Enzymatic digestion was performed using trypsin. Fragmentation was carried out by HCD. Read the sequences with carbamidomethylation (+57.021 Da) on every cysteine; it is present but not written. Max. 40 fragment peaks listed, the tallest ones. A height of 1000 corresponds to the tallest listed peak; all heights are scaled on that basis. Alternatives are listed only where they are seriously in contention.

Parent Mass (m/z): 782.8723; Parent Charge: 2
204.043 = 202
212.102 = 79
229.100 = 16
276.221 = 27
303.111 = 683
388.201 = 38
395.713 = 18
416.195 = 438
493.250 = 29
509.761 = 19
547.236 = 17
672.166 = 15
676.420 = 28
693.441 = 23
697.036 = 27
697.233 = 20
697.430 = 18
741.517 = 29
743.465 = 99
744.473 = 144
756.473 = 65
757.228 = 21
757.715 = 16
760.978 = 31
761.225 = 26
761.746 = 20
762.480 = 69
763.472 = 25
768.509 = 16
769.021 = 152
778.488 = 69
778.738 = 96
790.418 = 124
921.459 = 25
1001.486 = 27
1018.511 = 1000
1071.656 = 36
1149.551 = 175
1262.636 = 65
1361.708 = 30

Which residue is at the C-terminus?
It is arginine (R).

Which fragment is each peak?
493.25 = y4; 790.42 = y7 +PSL; 395.71 = y7^2; 921.46 = y8 +M; 1018.51 = y9 +P; 509.76 = y9^2; 1149.55 = y10 +M; 1262.64 = y11 +L; 1361.71 = y12 +V; 204.04 = b1 +(+43.01)-C; 303.11 = b2 +V; 416.20 = b3 +L; 547.24 = b4 +M; 1001.49 = y9-NH3; 388.20 = a3; 229.10 = internal MP

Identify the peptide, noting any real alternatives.
(+43.01)-CVLMPMPSLGFNR
Certainty: very strong
Not ruled out: n/a

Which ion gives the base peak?
The signal at m/z 1018.511 corresponds to y9, namely the last 9 residues (PMPSLGFNR), charge 1+.

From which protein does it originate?
Protein YIPF4 (YIPF4, Q9BSR8), residues 94 to 106.